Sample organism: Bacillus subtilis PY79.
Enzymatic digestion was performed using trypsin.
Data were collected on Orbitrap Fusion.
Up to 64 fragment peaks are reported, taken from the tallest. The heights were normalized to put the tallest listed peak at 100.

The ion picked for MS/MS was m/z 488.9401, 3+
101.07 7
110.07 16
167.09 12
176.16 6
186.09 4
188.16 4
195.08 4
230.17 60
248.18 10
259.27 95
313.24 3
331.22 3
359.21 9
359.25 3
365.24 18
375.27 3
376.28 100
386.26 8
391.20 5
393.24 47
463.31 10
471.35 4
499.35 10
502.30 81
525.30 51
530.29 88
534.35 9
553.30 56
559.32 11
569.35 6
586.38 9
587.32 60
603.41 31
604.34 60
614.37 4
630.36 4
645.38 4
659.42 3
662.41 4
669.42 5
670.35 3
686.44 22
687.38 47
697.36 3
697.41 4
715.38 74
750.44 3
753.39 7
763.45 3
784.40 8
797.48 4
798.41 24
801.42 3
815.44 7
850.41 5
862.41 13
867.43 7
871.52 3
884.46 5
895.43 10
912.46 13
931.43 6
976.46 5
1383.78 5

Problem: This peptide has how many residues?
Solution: It has 8 residues.

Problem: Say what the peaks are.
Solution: [(376.28, "y_1+"), (603.41, "y_3+"), (750.44, "y_4+"), (393.24, "b_1+"), (530.29, "b_2+"), (587.32, "b_3+"), (715.38, "b_4+"), (862.41, "b_5+"), (976.46, "b_6+"), (359.25, "y_1-NH3+"), (471.35, "y_2-H2O+"), (586.38, "y_3-NH3+"), (686.44, "y_4-CH4SO+"), (871.52, "y_6-CH4SO+"), (697.36, "b_4-H2O+"), (798.41, "b_5-CH4SO+"), (912.46, "b_6-CH4SO+"), (365.24, "a_1+"), (502.30, "a_2+"), (559.32, "a_3+"), (687.38, "a_4+"), (186.09, "int(GQ)"), (101.07, "imm(Q)"), (110.07, "imm(H)"), (230.17, "intact tag")]

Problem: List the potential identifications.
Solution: (+229.16)-YHGQM(+15.99)NIK(+229.16)
Match confidence: almost certain

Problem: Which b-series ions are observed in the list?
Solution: b1, b2, b3, b4, b5 and b6.

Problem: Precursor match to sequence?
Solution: +1.6 ppm, based on a calculated m/z of 488.9393.

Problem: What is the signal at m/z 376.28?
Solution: m/z: 376.28 | Ion: y_1+ | Description: the last residue (K), charge 1+